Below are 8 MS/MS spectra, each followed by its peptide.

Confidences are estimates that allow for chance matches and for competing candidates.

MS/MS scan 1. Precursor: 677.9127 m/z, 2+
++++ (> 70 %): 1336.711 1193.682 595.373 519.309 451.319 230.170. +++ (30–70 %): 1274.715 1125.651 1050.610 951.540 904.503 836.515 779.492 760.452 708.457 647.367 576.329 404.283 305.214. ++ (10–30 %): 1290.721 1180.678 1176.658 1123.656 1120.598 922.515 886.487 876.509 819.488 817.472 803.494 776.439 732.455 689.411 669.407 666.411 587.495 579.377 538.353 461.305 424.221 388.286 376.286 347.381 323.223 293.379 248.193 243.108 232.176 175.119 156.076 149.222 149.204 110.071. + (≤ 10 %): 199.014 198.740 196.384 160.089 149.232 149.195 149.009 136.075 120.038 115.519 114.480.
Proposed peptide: [+304.2071]-VDQLGSK[+304.2071]
P(correct): 99%
Error: -0.3 ppm | From protein: Uncharacterized protein C6orf47 homolog (D17h6s53e, Q9Z1R4)
Matched peaks:
| m/z | ion |
|---|---|
| 305.21 | tag ion |
| 376.29 | a1 |
| 404.28 | b1 |
| 451.32 | y1 |
| 519.31 | b2 |
| 538.35 | y2 |
| 595.37 | y3 |
| 647.37 | b3 |
| 708.46 | y4 |
| 732.46 | a4 |
| 760.45 | b4 |
| 817.47 | b5 |
| 819.49 | y5-NH3 |
| 836.52 | y5 |
| 876.51 | a6 |
| 886.49 | b6-H2O |
| 904.50 | b6 |
| 951.54 | y6 |

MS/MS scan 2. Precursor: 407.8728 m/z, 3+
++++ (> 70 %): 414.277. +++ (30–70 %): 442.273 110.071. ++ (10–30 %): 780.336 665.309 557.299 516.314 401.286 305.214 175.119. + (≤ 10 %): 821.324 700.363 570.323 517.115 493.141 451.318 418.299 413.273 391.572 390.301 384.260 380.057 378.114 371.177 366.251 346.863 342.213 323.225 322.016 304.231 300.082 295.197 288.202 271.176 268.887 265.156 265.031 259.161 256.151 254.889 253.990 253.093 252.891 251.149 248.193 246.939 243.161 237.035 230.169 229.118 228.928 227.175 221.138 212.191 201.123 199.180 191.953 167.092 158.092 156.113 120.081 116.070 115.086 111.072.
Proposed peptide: [+304.2071]-HDC[+45.9877]DLLR
P(correct): 90%
Matched peaks:
| m/z | ion |
|---|---|
| 110.07 | imm. H |
| 158.09 | y1-NH3 |
| 175.12 | y1 |
| 199.18 | internal-LL-CO |
| 201.12 | internal-DL-CO |
| 227.18 | internal-LL |
| 229.12 | internal-DL |
| 237.04 | internal-DC[+45.9877]-CO |
| 265.03 | internal-DC[+45.9877] |
| 271.18 | y2-NH3 |
| 288.20 | y2 |
| 305.21 | tag ion |
| 378.11 | internal-C[+45.9877]DL |
| 380.06 | internal-DC[+45.9877]D |
| 384.26 | y3-NH3 |
| 401.29 | y3 |
| 414.28 | a1 |
| 442.27 | b1 |
| 493.14 | internal-DC[+45.9877]DL |
| 516.31 | y4 |
| 557.30 | b2 |
| 665.31 | y5 |
| 780.34 | y6 |
| 821.32 | b4 |

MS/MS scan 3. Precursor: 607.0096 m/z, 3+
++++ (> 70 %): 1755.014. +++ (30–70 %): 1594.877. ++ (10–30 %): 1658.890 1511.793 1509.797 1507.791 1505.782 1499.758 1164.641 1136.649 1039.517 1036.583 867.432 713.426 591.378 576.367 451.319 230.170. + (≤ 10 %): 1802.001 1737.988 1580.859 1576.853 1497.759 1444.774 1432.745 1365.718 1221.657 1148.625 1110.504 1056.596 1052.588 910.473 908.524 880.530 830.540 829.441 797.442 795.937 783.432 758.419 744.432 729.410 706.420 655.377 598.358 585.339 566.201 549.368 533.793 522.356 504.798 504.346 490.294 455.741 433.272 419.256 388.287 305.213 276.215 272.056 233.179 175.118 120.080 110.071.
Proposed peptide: [+304.2071]-RNSVFQQGM[+15.9949]K[+304.2071]
P(correct): 90%
Error: +0.1 ppm
Matched peaks:
| m/z | ion |
|---|---|
| 120.08 | imm. F |
| 305.21 | tag ion |
| 451.32 | y1 |
| 591.38 | y3-CH4SO |
| 598.36 | y2 |
| 655.38 | y3 |
| 744.43 | b4-NH3 |
| 783.43 | y4 |
| 880.53 | a5 |
| 908.52 | b5 |
| 1036.58 | b6 |
| 1136.65 | a7 |
| 1164.64 | b7 |
| 1221.66 | b8 |

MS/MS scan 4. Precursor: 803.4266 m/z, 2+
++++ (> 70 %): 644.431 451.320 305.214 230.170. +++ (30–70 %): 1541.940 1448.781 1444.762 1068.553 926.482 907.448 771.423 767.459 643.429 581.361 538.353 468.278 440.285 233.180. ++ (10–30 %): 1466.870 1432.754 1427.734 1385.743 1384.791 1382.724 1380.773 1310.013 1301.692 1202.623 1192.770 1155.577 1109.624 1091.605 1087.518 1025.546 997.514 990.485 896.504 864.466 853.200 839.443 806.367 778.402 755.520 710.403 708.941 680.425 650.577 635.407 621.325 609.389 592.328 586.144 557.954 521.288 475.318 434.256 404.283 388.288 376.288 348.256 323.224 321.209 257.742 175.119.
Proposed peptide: [+304.2071]-ESAWEM[+15.9949]TK[+304.2071]
P(correct): 98%
Error: +1.3 ppm | From protein: H(+)/Cl(-) exchange transporter 3 (Clcn3, P51791)
Matched peaks:
| m/z | ion |
|---|---|
| 305.21 | tag ion |
| 434.26 | b1 |
| 451.32 | y1 |
| 521.29 | b2 |
| 592.33 | b3 |
| 635.41 | y3-CH4SO |
| 771.42 | precursor-CH4SO^2 |
| 778.40 | b4 |
| 907.45 | b5 |
| 990.49 | b6-CH4SO |
| 1155.58 | y7-NH3 |

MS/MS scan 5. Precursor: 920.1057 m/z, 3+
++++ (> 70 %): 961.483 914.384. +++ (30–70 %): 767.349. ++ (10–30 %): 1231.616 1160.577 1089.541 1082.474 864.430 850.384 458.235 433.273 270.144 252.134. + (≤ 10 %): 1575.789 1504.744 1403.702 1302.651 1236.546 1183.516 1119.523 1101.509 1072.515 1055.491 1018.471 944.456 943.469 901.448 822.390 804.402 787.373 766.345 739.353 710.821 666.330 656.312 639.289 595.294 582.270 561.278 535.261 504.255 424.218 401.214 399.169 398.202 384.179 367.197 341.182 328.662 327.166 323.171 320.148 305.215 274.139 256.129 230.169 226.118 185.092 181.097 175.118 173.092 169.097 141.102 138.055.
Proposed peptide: [+304.2071]-QC[+45.9877]GQM[+15.9949]PATATTAAAQPPTAHGPER
P(correct): 90%
From protein: BAG family molecular chaperone regulator 3 (Bag3, Q9JLV1)
Matched peaks:
| m/z | ion |
|---|---|
| 141.10 | internal-PA-CO |
| 169.10 | internal-PA |
| 173.09 | internal-AT |
| 175.12 | y1 |
| 226.12 | internal-QP |
| 252.13 | internal-PAT-H2O |
| 256.13 | internal-TAT-H2O |
| 270.14 | internal-PAT |
| 274.14 | internal-TAT |
| 305.22 | tag ion |
| 323.17 | internal-QPP |
| 341.18 | internal-PATA |
| 367.20 | internal-PPTA |
| 401.21 | y3 |
| 424.22 | internal-QPPT |
| 433.27 | b1 |
| 458.24 | y4 |
| 504.26 | internal-PPTAH |
| 561.28 | internal-PPTAHG |
| 582.27 | b2 |
| 595.29 | y5 |
| 639.29 | b3 |
| 666.33 | y6 |
| 739.35 | a4 |
| 767.35 | b4 |
| 850.38 | b5-CH4SO |
| 864.43 | y8 |
| 914.38 | b5 |
| 943.47 | y9-H2O |
| 944.46 | y9-NH3 |
| 961.48 | y9 |
| 1018.47 | b7-CH4SO |
| 1072.52 | y10-NH3 |
| 1082.47 | b7 |
| 1089.54 | y10 |
| 1119.52 | b8-CH4SO |
| 1160.58 | y11 |
| 1183.52 | b8 |
| 1231.62 | y12 |
| 1236.55 | b9-H2O |
| 1302.65 | y13 |
| 1403.70 | y14 |
| 1504.74 | y15 |
| 1575.79 | y16 |

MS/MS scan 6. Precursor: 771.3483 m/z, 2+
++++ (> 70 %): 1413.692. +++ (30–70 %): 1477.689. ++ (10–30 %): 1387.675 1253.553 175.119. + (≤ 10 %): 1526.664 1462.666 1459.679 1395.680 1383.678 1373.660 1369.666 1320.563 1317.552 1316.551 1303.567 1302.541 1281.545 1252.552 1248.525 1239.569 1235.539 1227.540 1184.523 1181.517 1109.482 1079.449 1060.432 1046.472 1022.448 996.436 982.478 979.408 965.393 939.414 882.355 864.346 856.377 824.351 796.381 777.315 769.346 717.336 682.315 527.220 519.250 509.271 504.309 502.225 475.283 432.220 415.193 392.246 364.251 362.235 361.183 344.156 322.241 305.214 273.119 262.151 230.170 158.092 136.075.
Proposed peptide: [+304.2071]-SM[+15.9949]M[+15.9949]SSYSAADR
P(correct): 99%
Error: -0.1 ppm | From protein: Protein SON (Son, Q9QX47)
Matched peaks:
| m/z | ion |
|---|---|
| 136.08 | imm. Y |
| 158.09 | y1-NH3 |
| 175.12 | y1 |
| 273.12 | y2-NH3 |
| 305.21 | tag ion |
| 344.16 | y3-NH3 |
| 361.18 | y3 |
| 364.25 | a1 |
| 392.25 | b1 |
| 415.19 | y4-NH3 |
| 432.22 | y4 |
| 475.28 | b2-CH4SO |
| 502.23 | y5-NH3 |
| 519.25 | y5 |
| 682.32 | y6 |
| 769.35 | y7 |
| 796.38 | b5-CH4SO |
| 856.38 | y8 |
| 939.41 | y9-CH4SO |
| 1046.47 | b7-CH4SO |
| 1181.52 | b8 |
| 1252.55 | b9 |

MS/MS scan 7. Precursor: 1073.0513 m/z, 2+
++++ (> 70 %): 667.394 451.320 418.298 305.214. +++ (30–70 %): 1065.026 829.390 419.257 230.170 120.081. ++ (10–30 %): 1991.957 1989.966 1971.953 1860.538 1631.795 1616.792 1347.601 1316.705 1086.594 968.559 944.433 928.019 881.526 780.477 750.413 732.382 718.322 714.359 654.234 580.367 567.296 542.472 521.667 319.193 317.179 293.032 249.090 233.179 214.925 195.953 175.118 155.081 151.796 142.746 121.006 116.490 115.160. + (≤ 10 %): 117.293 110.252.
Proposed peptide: [+304.2071]-LC[+45.9877]FDNSFSTISEK[+304.2071]
P(correct): 90%
From protein: Transmembrane emp24 domain-containing protein 1 (Tmed1, Q3V009)
Matched peaks:
| m/z | ion |
|---|---|
| 120.08 | imm. F |
| 305.21 | tag ion |
| 418.30 | b1 |
| 451.32 | y1 |
| 567.30 | b2 |
| 580.37 | y2 |
| 667.39 | y3 |
| 714.36 | b3 |
| 780.48 | y4 |
| 829.39 | b4 |
| 881.53 | y5 |
| 968.56 | y6 |
| 1316.71 | y9 |
| 1347.60 | b9-H2O |

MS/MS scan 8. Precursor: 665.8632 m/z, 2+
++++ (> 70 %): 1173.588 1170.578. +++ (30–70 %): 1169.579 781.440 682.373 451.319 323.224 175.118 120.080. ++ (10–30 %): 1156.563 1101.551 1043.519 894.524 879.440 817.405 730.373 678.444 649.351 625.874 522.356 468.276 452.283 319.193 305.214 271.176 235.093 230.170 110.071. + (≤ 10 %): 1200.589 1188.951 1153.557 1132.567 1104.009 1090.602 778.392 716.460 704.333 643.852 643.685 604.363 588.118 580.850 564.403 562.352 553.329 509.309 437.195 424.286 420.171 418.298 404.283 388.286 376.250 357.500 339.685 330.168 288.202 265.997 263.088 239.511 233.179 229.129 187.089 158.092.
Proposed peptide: [+304.2071]-FTEVLC[+45.9877]LR
P(correct): 90%
From protein: Annexin A3 (Anxa3, O35639)
Matched peaks:
| m/z | ion |
|---|---|
| 120.08 | imm. F |
| 158.09 | y1-NH3 |
| 175.12 | y1 |
| 271.18 | y2-NH3 |
| 288.20 | y2 |
| 305.21 | tag ion |
| 330.17 | internal-TEV |
| 420.17 | y3-NH3 |
| 424.29 | a1 |
| 437.20 | y3 |
| 452.28 | b1 |
| 553.33 | b2 |
| 649.35 | y5 |
| 682.37 | b3 |
| 778.39 | y6 |
| 781.44 | b4 |
| 879.44 | y7 |
| 894.52 | b5 |
| 1043.52 | b6 |

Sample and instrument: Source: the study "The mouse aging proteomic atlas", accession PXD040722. The sample comes from Mus musculus. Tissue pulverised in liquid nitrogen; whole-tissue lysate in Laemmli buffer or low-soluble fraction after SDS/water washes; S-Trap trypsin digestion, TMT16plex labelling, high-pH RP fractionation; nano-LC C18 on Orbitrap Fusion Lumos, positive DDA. Protease used: trypsin. Mass spectrometer used: Orbitrap Fusion Lumos.